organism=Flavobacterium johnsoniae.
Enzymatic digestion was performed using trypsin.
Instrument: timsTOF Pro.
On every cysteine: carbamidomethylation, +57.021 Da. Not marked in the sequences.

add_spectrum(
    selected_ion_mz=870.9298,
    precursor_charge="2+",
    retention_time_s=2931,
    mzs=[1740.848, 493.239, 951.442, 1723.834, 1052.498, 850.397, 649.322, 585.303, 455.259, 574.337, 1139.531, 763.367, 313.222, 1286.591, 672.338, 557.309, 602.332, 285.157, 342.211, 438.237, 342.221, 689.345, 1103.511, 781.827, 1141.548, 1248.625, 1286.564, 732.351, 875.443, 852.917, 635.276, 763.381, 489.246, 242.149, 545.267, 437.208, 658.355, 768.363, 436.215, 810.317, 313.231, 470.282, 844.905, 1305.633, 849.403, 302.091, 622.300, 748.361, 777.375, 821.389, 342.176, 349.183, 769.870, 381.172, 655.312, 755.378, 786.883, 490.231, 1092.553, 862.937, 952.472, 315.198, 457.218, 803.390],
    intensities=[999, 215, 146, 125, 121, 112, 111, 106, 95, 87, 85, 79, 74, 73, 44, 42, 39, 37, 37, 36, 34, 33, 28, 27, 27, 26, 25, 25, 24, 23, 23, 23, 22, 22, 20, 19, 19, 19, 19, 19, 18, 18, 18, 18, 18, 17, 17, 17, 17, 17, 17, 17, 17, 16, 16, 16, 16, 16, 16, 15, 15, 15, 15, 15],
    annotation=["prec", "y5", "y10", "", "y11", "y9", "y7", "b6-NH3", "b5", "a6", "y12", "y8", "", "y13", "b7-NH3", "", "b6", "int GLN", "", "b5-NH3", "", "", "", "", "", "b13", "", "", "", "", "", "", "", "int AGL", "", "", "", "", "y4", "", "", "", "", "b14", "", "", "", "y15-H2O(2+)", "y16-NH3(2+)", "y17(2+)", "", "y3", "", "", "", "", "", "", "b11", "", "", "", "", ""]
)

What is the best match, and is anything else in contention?
1. VAGLNFSTTSNGVGSSSR | high

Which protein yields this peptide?
SusC/RagA family TonB-linked outer membrane protein (BKM63_11320, A0A1J7CKU4), residues 148 to 165.

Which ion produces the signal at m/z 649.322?
Ion: y7. m/z: 649.322. Corresponds to the last 7 residues (GVGSSSR), charge 1+.

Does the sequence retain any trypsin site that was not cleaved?
It has none.